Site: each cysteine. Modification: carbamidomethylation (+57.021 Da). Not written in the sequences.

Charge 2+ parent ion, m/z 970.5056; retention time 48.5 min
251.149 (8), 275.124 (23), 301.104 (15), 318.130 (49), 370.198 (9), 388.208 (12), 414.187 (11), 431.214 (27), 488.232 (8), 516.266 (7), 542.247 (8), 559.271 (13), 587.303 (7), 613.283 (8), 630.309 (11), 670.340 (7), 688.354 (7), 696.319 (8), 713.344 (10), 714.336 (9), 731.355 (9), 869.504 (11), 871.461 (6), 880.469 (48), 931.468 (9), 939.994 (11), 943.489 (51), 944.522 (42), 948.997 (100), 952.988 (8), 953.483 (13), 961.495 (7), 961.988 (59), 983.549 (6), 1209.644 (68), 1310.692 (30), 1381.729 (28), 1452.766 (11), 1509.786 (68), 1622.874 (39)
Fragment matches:
mz,ion
869.504,y7
983.549,y8 +N
1209.644,y10 +PE
1310.692,y11 +T
1381.729,y12 +A
1452.766,y13 +A
1509.786,y14 +G
1622.874,y15 +L
880.469,y16 2+ +H
318.130,b2 +(carb)-HH
431.214,b3 +L
488.232,b4 +G
559.271,b5 +A
630.309,b6 +A
731.355,b7 +T
871.461,y16-H2O 2+
713.344,b7-H2O
961.495,parent-H2O 2+
961.988,parent-NH3 2+
251.149,internal HL
Match: (carb)-HHLGAATPENPEIELLR
Assignment confidence: 0.99
Mods: carbamylation on the N-terminus; Elemental formula: C84H134N26O27; Precursor error: +2.8 ppm; Intensity explained: 59%; Observed mass: 1938.997 Da

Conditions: The sample comes from Homo sapiens. Sample conditions: strain: BT-474; material: cultured breast cancer cells; extract: full proteome, hydrophilic strong anion exchange fractionation; fraction: 13. Cleavage enzyme: trypsin. Fragmentation = HCD.